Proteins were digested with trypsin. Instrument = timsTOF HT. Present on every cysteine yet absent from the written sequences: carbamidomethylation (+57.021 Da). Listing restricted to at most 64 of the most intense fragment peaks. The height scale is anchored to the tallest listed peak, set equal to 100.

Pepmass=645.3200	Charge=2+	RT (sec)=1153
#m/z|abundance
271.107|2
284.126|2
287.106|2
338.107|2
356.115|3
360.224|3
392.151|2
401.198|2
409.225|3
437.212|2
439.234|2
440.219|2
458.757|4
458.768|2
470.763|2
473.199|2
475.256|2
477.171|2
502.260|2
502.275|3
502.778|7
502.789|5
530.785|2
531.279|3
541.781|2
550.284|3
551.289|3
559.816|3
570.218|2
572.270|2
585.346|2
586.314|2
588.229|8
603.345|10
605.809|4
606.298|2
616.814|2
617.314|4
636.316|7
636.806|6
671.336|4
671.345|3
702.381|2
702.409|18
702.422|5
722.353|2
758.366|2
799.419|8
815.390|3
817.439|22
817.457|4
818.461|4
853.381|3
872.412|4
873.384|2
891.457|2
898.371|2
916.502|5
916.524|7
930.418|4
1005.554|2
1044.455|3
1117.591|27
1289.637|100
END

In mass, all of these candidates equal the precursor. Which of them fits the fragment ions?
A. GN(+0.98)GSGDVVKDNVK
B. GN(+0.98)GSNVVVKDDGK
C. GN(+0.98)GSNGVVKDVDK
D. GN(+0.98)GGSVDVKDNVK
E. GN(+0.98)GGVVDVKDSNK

Option D, GN(+0.98)GGSVDVKDNVK.

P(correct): 98%
Assigned peaks: {"b(5)-H2O": 356.115, "y(3)": 360.224, "y(7)^2": 409.225, "y(8)^2": 458.757, "b(6)": 473.199, "y(4)": 475.256, "y(9)^2": 502.275, "y(10)^2": 530.785, "y(11)-H2O^2": 550.284, "b(7)-H2O": 570.218, "b(12)^2": 572.270, "y(5)-H2O": 585.346, "y(5)-NH3": 586.314, "b(7)": 588.229, "y(5)": 603.345, "y(12)^2": 616.814, "prec-H2O^2": 636.316, "prec-NH3^2": 636.806, "y(6)": 702.409, "y(7)-H2O": 799.419, "b(9)": 815.390, "y(7)": 817.439, "y(8)": 916.502, "b(10)": 930.418, "b(11)": 1044.455, "y(11)": 1117.591, "prec": 1289.637}